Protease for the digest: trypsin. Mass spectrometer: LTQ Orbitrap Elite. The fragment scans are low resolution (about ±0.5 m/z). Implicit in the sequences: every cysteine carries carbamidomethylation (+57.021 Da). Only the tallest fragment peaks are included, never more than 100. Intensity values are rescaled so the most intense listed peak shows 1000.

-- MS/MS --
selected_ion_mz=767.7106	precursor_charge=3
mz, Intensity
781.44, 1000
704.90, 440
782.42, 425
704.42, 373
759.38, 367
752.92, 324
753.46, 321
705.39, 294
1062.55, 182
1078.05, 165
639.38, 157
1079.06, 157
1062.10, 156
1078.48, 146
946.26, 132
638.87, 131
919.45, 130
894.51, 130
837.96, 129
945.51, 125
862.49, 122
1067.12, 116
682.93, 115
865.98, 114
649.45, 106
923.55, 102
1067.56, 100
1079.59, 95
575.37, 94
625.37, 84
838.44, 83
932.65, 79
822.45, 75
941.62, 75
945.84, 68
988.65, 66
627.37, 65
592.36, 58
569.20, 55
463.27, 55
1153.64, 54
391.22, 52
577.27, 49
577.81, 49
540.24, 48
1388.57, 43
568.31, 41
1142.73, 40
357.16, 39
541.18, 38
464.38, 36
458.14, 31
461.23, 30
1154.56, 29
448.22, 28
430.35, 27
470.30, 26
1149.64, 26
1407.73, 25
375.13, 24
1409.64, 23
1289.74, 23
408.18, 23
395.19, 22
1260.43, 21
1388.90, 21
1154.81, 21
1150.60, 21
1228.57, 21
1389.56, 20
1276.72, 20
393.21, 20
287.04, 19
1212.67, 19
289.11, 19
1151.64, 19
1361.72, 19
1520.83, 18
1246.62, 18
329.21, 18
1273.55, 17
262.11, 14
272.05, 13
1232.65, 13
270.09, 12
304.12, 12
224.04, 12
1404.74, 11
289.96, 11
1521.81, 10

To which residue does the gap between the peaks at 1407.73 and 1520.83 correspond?
The interval measures 113.10 and matches leucine or isoleucine (L/I), residue mass 113.08.

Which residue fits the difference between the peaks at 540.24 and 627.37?
The gap equals 87.13 and corresponds to serine (S), which has a residue mass of 87.03.

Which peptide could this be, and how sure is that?
RDENFPYLLQMIPGSFMSR - 99%

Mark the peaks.
y3-H2O: 375.13
y7++: 391.22
y4: 540.24
y10++: 577.27
y5: 627.37
b10++: 638.87
b11++: 704.42
b6: 759.38
y7: 781.44
y7 13C: 782.42
b14++: 837.96
y8: 894.51
b16-H2O++: 946.26
y10: 1153.64
y10 13C: 1154.56
b10: 1276.72
b11: 1407.73
b12: 1520.83
b12 13C: 1521.81

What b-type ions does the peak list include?
b6, b10, b11, b12 and b14.

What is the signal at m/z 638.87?
mz=638.87; ion=b10++; description=the first 10 residues (RDENFPYLLQ), charge 2+

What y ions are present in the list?
y4, y5, y7, y8 and y10.

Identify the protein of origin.
Phosphoribulokinase (BAE27_08340, A0A1E7YM60), residues 238 to 256.